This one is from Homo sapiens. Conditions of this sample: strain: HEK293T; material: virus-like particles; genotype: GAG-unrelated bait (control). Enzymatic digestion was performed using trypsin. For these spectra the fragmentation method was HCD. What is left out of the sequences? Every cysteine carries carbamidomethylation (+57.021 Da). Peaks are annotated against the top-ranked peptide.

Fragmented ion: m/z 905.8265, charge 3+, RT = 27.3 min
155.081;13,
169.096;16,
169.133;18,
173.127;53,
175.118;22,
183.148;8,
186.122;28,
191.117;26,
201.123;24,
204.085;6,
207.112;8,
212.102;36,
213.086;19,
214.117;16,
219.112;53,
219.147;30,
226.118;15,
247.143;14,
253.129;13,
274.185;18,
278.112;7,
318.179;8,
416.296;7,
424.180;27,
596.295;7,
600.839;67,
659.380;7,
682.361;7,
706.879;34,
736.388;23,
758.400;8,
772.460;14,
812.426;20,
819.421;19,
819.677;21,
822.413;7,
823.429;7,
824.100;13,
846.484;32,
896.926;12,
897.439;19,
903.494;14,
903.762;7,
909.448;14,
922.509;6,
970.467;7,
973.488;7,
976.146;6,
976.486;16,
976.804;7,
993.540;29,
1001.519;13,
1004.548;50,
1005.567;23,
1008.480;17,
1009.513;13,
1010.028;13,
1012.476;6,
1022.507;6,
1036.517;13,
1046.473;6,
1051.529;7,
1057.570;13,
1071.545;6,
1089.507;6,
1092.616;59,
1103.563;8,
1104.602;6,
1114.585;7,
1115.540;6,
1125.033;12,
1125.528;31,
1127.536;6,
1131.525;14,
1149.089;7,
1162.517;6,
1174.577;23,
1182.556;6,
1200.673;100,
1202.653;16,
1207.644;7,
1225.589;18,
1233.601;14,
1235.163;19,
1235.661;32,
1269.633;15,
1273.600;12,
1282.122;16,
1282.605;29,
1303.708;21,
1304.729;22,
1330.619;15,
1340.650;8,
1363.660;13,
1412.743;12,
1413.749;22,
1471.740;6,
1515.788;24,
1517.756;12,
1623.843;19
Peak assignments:
175.118	y1
416.296	y3
659.380	y5
772.460	y6
1004.548	y8
1200.673	y10
600.839	y10++
1412.743	y12
706.879	y12++
1623.843	y14
812.426	y14++
1001.519	y18++
1235.163	y23++
247.143	b2
922.509	b9
993.540	b10
1092.616	b11
1303.708	b13
1515.788	b15
758.400	b15++
219.147	a2
424.180	internal-PNPD
1235.661	y23++ M+1
ID: VFGPTIVAHAVPNPDPVTMLQDIKR
Confidence: confident
PTMs: none; From protein: Rac GTPase-activating protein 1 (RACGAP1, Q9H0H5); Measured neutral mass: 2714.458 Da